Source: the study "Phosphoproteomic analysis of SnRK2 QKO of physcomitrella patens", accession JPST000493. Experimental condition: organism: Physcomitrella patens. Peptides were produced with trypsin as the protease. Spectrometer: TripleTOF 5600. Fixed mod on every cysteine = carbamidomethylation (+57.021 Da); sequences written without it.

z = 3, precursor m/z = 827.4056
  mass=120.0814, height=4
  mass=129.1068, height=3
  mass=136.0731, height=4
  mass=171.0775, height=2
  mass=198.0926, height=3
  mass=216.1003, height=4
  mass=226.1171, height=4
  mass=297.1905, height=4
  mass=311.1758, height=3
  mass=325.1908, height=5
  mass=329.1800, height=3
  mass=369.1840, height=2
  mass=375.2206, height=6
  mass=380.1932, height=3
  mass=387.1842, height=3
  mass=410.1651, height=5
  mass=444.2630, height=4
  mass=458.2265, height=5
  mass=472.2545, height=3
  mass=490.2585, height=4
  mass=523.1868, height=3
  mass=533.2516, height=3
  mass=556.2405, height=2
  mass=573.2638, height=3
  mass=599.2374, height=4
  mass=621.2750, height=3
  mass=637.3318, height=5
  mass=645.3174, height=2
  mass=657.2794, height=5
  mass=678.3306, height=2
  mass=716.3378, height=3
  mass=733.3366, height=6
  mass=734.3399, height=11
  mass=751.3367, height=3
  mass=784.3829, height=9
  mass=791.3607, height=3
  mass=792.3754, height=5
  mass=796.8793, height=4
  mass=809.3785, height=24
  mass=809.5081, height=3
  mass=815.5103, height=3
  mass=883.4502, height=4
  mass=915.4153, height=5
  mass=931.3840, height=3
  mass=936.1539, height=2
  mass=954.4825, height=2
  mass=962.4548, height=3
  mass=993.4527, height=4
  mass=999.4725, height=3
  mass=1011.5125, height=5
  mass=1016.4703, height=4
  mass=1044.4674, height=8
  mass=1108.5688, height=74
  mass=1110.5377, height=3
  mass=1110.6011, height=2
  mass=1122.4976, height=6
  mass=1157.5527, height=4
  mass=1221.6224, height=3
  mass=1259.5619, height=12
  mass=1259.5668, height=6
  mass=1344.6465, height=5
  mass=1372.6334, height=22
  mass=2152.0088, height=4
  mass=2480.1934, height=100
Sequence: NTLEDYKEEHIPGAVFFDLDK
Reliability: 99%
Other possibilities: n/a
PTMs: none | Chemical formula: C113H166N26O37 | Precursor mass error: +1.7 ppm | Matched intensity: 65%
Peak labels: 120.0814 F immonium; 136.0731 Y immonium; 216.1003 b2; 226.1171 internal PGA; 311.1758 b3-H2O; 329.1800 b3; 375.2206 y3; 380.1932 internal EHI; 387.1842 internal KEE; 458.2265 b4; 472.2545 internal PGAVF; 490.2585 y4; 621.2750 b10-H2O 2+; 637.3318 y5; 784.3829 y6; 883.4502 y7; 954.4825 y8; 993.4527 b8; 1011.5125 y9; 1108.5688 y10; 1122.4976 b9; 1259.5619 b10; 1344.6465 a11; 1372.6334 b11; 2152.0088 y18; 2480.1934 parent